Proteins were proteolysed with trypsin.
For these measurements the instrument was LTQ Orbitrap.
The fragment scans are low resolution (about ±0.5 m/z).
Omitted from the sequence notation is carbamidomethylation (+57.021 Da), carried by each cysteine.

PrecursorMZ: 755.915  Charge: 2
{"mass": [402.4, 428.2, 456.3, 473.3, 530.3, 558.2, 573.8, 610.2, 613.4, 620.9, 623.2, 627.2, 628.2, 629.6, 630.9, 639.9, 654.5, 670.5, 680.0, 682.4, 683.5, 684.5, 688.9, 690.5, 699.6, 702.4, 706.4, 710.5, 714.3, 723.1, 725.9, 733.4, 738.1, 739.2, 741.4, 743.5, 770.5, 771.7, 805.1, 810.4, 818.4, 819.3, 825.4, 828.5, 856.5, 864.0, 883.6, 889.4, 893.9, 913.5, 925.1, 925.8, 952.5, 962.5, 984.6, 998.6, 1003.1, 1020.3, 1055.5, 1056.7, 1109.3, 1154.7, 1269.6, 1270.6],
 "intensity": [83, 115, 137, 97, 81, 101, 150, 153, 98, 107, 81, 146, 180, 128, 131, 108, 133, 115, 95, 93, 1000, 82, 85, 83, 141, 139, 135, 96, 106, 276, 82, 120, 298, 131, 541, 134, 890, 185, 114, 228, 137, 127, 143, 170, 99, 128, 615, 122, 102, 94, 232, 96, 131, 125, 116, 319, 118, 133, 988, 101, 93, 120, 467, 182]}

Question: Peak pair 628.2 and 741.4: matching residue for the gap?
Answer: It works out to 113.2, which fits leucine or isoleucine (L/I) (residue mass 113.1).

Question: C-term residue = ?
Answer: It is arginine (R).

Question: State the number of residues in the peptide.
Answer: 14 residues in total.

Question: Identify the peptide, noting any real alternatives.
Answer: IQDVGDLSPLANLR
Certainty: firm, 99%

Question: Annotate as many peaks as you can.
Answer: 402.4 (y3) | 428.2 (a4) | 456.3 (b4) | 473.3 (y4) | 610.2 (b6-H2O) | 628.2 (b6) | 683.5 (y6) | 684.5 (y6 M+1) | 699.6 (y13²⁺) | 741.4 (b7) | 770.5 (y7) | 771.7 (y7 M+1) | 810.4 (b8-H2O) | 828.5 (b8) | 883.6 (y8) | 998.6 (y9) | 1055.5 (y10) | 1154.7 (y11) | 1269.6 (y12) | 1270.6 (y12 M+1)

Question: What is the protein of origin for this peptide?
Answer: Acidic leucine-rich nuclear phosphoprotein 32-related protein 1 (Os07g0607800, Q6YSF3), residues 109 to 122.